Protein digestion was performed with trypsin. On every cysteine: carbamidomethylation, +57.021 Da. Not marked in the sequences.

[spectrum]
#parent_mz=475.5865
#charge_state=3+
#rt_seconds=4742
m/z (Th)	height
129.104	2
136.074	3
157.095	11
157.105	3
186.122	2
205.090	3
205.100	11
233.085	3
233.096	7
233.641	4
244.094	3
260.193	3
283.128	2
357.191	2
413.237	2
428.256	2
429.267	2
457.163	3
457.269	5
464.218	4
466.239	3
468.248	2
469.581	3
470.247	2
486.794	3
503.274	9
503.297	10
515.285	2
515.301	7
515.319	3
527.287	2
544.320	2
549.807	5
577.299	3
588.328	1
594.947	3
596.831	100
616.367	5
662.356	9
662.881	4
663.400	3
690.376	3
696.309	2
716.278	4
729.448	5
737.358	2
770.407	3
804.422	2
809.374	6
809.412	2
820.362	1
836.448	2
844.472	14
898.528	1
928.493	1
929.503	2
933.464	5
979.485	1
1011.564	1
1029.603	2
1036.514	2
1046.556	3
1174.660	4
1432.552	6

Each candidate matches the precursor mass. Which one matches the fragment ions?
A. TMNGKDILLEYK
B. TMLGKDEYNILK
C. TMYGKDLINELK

(C)
The number of matched b and y ions is 3 for A, 4 for B and 14 for C.

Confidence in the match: 0.99
Assignments: 129.104 y1-H2O+, 136.074 imm(Y), 186.122 y3-H2O++, 205.100 a2+, 233.096 b2+, 244.094 internal NE, 260.193 y2+, 464.218 internal YGKD, 469.581 p-H2O+++, 486.794 y8++, 503.274 y4+, 515.301 y9++, 588.328 y10-NH3++, 596.831 y10++, 616.367 y5+, 662.356 y11++, 696.309 b6+, 729.448 y6+, 809.374 b7+, 844.472 y7+, 1011.564 y9-H2O+, 1029.603 y9+, 1036.514 b9+, 1174.660 y10-H2O+